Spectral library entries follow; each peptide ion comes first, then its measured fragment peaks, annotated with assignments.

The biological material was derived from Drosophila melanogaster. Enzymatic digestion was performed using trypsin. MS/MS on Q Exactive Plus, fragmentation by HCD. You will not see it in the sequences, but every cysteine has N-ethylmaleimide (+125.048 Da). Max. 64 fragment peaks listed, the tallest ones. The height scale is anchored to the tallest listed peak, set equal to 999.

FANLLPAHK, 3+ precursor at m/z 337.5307
* 72.082(46)
* 84.081(53) = K-NH3 immonium
* 86.097(999) = L/I immonium
* 87.056(91) = N immonium
* 97.065(28)
* 97.171(14)
* 101.060(40)
* 110.072(124) = H immonium
* 115.076(38)
* 120.081(234) = F immonium
* 123.081(21)
* 128.107(18)
* 129.102(85) = y1-H2O
* 130.087(26) = y1-NH3
* 136.076(49)
* 138.066(20)
* 141.102(14)
* 147.113(81) = y1
* 156.077(30)
* 157.134(205)
* 159.092(51)
* 169.086(15)
* 170.060(68)
* 171.138(16)
* 173.129(105)
* 175.119(52)
* 185.128(53)
* 185.165(15)
* 186.088(40) = int. AN
* 191.118(33) = a2
* 199.181(64) = int. LL-CO
* 200.140(66) = int. NL-CO
* 209.103(31) = int. AH
* 217.629(23)
* 219.113(51) = b2
* 226.634(34) = y4(2+)
* 227.176(21) = int. LL
* 228.134(45) = int. NL
* 233.165(15)
* 260.197(63)
* 266.161(53) = y2-H2O
* 281.173(37)
* 284.172(80) = y2
* 288.203(28)
* 299.171(23) = int. ANL
* 306.156(57) = int. PAH
* 324.166(38)
* 329.171(43)
* 333.156(265) = b3
* 341.219(27) = int. NLL
* 355.209(27) = y3
* 378.220(14)
* 417.246(20)
* 418.245(73) = a4
* 434.252(18) = y4-H2O
* 446.240(60) = b4
* 446.297(55)
* 452.262(216) = y4
* 474.283(78)
* 487.324(86)
* 488.284(56)
* 559.383(21)
* 561.338(23)
* 600.409(18)
Reliability: almost certain, 99%

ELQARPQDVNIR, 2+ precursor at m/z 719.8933
* 101.071(92) = Q immonium
* 110.072(97)
* 129.103(299)
* 130.086(57)
* 136.076(110)
* 147.113(100)
* 166.062(59)
* 175.119(436) = y1
* 179.971(81)
* 180.032(75)
* 180.096(55)
* 190.053(560)
* 197.129(50)
* 212.103(97)
* 215.139(48) = a2
* 232.141(65)
* 250.119(260)
* 251.150(188)
* 278.113(120)
* 303.177(86)
* 304.096(394)
* 343.232(62)
* 353.182(83) = b3-H2O
* 385.220(49) = y3-NH3
* 392.157(172)
* 439.166(89)
* 455.157(53)
* 461.247(97)
* 467.160(161)
* 501.314(793) = y4
* 540.412(50)
* 541.299(164)
* 545.302(50)
* 581.203(71)
* 598.331(141) = b5
* 609.808(60)
* 611.266(75)
* 611.768(117)
* 629.336(189)
* 655.320(105)
* 655.372(262) = y11(2+)
* 656.272(50)
* 656.325(220)
* 672.339(57)
* 687.338(97)
* 689.356(70)
* 698.326(52)
* 698.878(64)
* 703.377(49)
* 704.305(63)
* 710.887(501) = prec-H2O(2+)
* 712.360(77)
* 840.432(999)
* 937.454(58)
* 938.468(661) = b8
* 954.478(428)
* 965.446(85)
* 1037.536(71) = b9
* 1047.505(65)
* 1076.509(67)
* 1117.542(62)
* 1151.579(105) = b10
* 1236.659(77)
* 1264.660(122) = b11
Reliability: almost certain, 98%

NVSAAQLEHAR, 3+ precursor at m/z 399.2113
* 84.045(314) = E-H2O immonium
* 84.081(773)
* 86.097(993) = L/I immonium
* 87.056(136) = a1
* 88.040(185)
* 97.168(203)
* 97.172(101)
* 101.071(180) = Q immonium
* 102.055(71) = E immonium
* 110.072(280) = H immonium
* 120.081(430)
* 127.087(161)
* 128.107(77)
* 129.102(597)
* 130.087(145)
* 131.082(196)
* 136.076(262)
* 141.103(185)
* 143.118(73)
* 147.113(248)
* 155.070(117)
* 157.097(180)
* 159.077(294)
* 169.097(184)
* 173.129(113)
* 175.016(104)
* 175.119(261) = y1
* 185.092(105)
* 186.124(999) = a2
* 197.128(89)
* 200.103(161)
* 214.118(176) = b2
* 215.140(73)
* 224.019(105)
* 230.114(75) = int. SAA
* 235.108(123)
* 237.123(109)
* 244.166(136)
* 246.156(109) = y2
* 247.140(82)
* 268.129(102)
* 288.203(156)
* 321.152(70)
* 368.198(90) = y6-H2O(2+)
* 368.691(230) = y6-NH3(2+)
* 383.215(177) = y3
* 388.256(80)
* 391.724(78)
* 395.204(106)
* 412.722(341) = y7(2+)
* 423.192(80)
* 448.241(90) = y8(2+)
* 491.757(356) = y9(2+)
* 501.340(74)
* 512.258(223) = y4
* 536.278(110)
* 544.286(130)
* 556.256(76)
* 625.342(403) = y5
* 641.295(220)
* 667.346(116) = b7-NH3
* 698.318(688)
* 753.401(161) = y6
* 824.441(185) = y7
Reliability: almost certain, 99%